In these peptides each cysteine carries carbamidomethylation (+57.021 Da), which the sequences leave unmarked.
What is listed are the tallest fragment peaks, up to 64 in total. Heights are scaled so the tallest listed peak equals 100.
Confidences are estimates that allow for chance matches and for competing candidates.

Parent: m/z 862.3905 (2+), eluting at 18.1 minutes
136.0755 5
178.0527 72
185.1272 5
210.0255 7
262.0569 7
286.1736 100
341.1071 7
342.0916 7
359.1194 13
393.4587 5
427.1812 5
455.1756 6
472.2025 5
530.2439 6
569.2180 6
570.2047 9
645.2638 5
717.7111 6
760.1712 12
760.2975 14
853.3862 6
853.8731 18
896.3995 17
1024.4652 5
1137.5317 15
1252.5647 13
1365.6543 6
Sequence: QDDIDLQK[+8.0142]DDEDTR[+10.0083] (99%)
PTMs: a heavy SILAC label on K8 and a heavy SILAC label on R14
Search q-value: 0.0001
Source protein: Telomeric repeat-binding factor 2-interacting protein 1 (TERF2IP, Q9NYB0)
Species: Homo sapiens
Observed mass: 1722.766 Da
Residues whose order the peaks leave open: Q1-D3, E11-D12
Assignments: 185.1272 (y1) | 286.1736 (y2) | 530.2439 (y4) | 645.2638 (y5) | 760.2975 (y6) | 896.3995 (y7) | 1024.4652 (y8) | 1137.5317 (y9) | 1252.5647 (y10) | 1365.6543 (y11) | 359.1194 (b3) | 472.2025 (b4) | 341.1071 (b3-H2O) | 342.0916 (b3-NH3) | 455.1756 (b4-NH3) | 569.2180 (b5-H2O) | 570.2047 (b5-NH3) | 853.3862 (prec-H2O(2+)) | 853.8731 (prec-NH3(2+))

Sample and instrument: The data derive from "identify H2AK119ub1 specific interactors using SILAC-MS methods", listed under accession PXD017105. The sample originates from Homo sapiens. Recorded for this sample: strain: HEK293T; material: nuclear extract pull-down; extract: mononucleosome pull-down, in-gel digest; bait: H2AK119ub1 mononucleosome and unmodified H2A mononucleosome mixed. The sample was digested using trypsin. Which instrument and fragmentation? Q Exactive and HCD.